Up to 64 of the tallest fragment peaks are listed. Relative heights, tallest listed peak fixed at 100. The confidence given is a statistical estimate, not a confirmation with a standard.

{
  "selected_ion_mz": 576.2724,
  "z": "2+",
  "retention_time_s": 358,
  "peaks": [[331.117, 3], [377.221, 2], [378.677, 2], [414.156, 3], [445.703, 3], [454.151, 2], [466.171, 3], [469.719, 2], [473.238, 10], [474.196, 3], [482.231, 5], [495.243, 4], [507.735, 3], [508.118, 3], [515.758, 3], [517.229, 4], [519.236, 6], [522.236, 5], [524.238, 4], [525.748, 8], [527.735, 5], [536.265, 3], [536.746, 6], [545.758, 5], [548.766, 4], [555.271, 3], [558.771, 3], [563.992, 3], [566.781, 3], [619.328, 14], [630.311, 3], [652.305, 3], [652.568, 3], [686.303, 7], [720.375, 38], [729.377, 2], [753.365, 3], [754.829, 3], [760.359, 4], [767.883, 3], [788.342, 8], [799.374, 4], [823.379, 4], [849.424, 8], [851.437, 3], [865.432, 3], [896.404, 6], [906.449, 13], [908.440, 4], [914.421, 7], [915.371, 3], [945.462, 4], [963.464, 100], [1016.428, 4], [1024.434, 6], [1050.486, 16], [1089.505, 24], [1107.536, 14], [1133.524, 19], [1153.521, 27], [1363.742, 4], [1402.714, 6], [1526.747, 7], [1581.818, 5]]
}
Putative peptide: TSGGETEETLK
Probability: 0.99
Mods: none | Mass error: -4.4 ppm | Matched intensity: 45% | Bond coverage: 6 of 10 | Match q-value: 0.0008 | Neutral mass: 1150.530 Da | Termini: one end was not made by the enzyme
Fragment ions: 414.156 (b5-H2O), 473.238 (y9-H2O++), 482.231 (y9++), 517.229 (y10-NH3++), 525.748 (y10++), 619.328 (y5), 720.375 (y6), 849.424 (y7), 906.449 (y8), 945.462 (y9-H2O), 963.464 (y9), 1050.486 (y10)

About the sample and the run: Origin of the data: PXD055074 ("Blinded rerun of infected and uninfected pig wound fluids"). Species: Sus scrofa domesticus. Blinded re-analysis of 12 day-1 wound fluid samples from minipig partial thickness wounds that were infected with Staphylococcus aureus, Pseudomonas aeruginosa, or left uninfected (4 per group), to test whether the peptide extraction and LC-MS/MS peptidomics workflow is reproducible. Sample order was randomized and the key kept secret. Recorded for this sample: material: wound fluid from dressing; time: 24 hours post infection (day 1); extract: endogenous peptides (30 kDa filtrate). Proteins were cut into peptides with trypsin. Measured on timsTOF HT.